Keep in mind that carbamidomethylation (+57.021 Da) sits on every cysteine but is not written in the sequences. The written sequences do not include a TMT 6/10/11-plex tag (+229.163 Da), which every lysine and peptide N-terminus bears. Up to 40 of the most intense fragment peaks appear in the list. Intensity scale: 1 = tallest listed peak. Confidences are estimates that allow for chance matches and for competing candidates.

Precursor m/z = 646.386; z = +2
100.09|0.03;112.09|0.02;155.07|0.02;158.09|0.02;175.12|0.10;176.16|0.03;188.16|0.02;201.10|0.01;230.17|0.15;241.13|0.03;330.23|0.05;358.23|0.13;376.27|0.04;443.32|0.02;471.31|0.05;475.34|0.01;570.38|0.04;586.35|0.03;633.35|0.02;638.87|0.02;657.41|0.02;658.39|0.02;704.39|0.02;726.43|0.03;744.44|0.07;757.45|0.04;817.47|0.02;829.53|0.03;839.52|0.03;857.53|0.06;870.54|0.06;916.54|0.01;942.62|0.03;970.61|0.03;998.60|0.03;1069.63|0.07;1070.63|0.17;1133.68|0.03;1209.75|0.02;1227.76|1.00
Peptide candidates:
* QIVSSIIM(ox)R (confidence 0.99)
Chemical formula: C53[13C]4H103N14[15N]O16S | Matched intensity: 38% | Bonds covered: 8 of 8 | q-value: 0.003 | Protein: VWFA domain-containing protein (NEMVEDRAFT_v1g207953, A7S7E3) | Location: 3159-3167 | Observed mass: 1290.757 Da
Ion assignments: 112.09 [R-NH3 immonium], 158.09 [y1-NH3], 175.12 [y1], 230.17 [whole tag], 330.23 [a1], 358.23 [b1], 443.32 [a2], 471.31 [b2], 570.38 [b3], 657.41 [b4], 658.39 [y6-CH4SO], 726.43 [b5-H2O], 744.44 [b5], 757.45 [y7-CH4SO], 829.53 [a6], 839.52 [b6-H2O], 857.53 [b6], 870.54 [y8-CH4SO], 942.62 [a7], 970.61 [b7]

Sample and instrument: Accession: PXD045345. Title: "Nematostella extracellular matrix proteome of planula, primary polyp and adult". Organism(s): Nematostella vectensis. Sample conditions: material: decellularized mesoglea (extracellular matrix). Protease: trypsin. Measurements were performed with Q Exactive as the instrument.